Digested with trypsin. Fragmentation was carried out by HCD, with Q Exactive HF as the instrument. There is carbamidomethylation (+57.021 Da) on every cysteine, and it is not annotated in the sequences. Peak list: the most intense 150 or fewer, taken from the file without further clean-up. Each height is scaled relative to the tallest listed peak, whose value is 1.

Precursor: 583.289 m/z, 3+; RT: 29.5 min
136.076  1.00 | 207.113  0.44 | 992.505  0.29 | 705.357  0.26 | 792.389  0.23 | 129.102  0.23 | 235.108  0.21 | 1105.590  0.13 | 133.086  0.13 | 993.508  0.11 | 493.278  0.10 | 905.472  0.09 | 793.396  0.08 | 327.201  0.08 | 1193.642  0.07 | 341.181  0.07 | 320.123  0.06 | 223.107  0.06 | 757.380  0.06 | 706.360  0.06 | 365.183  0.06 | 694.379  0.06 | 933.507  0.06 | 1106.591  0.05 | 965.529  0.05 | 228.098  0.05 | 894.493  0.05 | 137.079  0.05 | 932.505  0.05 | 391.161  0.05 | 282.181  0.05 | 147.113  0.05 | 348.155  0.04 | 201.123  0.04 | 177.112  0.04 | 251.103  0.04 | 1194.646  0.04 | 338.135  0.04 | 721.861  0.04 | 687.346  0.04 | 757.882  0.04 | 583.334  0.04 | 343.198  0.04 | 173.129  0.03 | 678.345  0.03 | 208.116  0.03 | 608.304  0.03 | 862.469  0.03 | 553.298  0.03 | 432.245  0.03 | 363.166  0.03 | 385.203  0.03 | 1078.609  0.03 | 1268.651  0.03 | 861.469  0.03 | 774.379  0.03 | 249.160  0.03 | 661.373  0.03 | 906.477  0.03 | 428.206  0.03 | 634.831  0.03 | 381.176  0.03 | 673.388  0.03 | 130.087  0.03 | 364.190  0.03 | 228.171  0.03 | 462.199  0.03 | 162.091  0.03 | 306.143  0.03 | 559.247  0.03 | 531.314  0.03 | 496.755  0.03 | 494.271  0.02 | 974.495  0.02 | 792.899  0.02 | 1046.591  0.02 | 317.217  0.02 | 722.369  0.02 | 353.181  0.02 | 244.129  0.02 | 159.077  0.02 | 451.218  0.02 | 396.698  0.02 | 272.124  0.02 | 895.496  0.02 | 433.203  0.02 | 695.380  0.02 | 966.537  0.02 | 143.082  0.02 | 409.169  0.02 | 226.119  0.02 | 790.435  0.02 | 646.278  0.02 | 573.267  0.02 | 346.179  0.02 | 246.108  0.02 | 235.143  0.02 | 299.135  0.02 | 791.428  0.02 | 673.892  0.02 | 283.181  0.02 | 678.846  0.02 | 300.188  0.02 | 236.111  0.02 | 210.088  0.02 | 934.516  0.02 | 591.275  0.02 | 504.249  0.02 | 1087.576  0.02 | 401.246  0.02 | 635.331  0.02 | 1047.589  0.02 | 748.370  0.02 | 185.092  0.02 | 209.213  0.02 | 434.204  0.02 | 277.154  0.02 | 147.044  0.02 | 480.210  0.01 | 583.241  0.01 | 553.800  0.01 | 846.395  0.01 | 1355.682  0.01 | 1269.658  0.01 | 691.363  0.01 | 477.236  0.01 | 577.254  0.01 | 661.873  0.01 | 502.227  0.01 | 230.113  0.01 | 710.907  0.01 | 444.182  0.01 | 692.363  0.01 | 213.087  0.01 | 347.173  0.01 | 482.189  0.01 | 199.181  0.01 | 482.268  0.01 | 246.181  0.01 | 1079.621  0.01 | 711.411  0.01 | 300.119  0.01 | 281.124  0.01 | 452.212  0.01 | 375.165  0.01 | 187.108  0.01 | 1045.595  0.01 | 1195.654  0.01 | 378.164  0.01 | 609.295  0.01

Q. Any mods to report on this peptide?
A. The answer is yes: dioxidation on W14.

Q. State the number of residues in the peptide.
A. 15 residues.

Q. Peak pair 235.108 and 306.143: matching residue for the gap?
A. Gap 71.035: alanine (A), residue mass 71.037.

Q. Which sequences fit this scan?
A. YAASSYLSLSPDKW(diox)K - fairly high, 90%

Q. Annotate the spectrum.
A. 129.102 = y1-18; 130.087 = y1-17; 136.076 = Imm-Y; 137.079 = Imm-Y+i; 143.082 = internal-AA; 147.113 = y1; 159.077 = internal-AS; 173.129 = internal-LS-28; 185.092 = internal-SP; 201.123 = internal-LS; 207.113 = a2; 208.116 = a2+i; 213.087 = internal-PD; 223.107 = internal-SY-28; 228.098 = internal-ASS-18; 230.113 = internal-AAS; 235.108 = b2; 236.111 = b2+i; 244.129 = internal-DK; 246.108 = internal-ASS; 249.160 = internal-YL-28; 251.103 = internal-SY; 277.154 = internal-YL; 300.119 = internal-SPD; 306.143 = b3; 320.123 = internal-SSY-18; 338.135 = internal-SSY; 341.181 = internal-PDK; 346.179 = internal-SYL-18; 347.173 = y2-18; 348.155 = y2-17; 353.181 = y5^2; 364.190 = internal-SYL; 365.183 = y2; 375.165 = b4-18; 396.698 = y6^2; 409.169 = internal-ASSY; 451.218 = internal-SSYL; 452.212 = a5; 462.199 = b5-18; 480.210 = b5; 493.278 = y3; 496.755 = y8^2; 553.298 = y9^2; 553.800 = y9^2+i; 559.247 = internal-PDKW(diox); 591.275 = y4-17; 608.304 = y4; 634.831 = y10^2; 635.331 = y10^2+i; 678.345 = y11^2; 678.846 = y11^2+i; 687.346 = y5-18; 705.357 = y5; 706.360 = y5+i; 721.861 = y12^2; 722.369 = y12^2+i; 748.370 = y13-18^2; 757.380 = y13^2; 757.882 = y13^2+i; 774.379 = y6-18; 792.389 = y6; 793.396 = y6+i; 905.472 = y7; 906.477 = y7+i; 974.495 = y8-18; 992.505 = y8; 993.508 = y8+i; 1087.576 = y9-18; 1105.590 = y9; 1106.591 = y9+i; 1268.651 = y10; 1269.658 = y10+i; 1355.682 = y11

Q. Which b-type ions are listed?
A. b2, b3 and b5.

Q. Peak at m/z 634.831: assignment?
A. At m/z 634.831 the ion is y10^2, which denotes the last 10 residues (YLSLSPDKWK), charge 2+.

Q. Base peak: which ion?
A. Peak m/z 136.076 -> Imm-Y: the immonium ion of tyrosine.

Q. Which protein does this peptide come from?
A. Ig-like domain-containing protein (A0A452QA21, Ursus americanus), residues 75 to 89 (not unique: other genes encoding it, 6).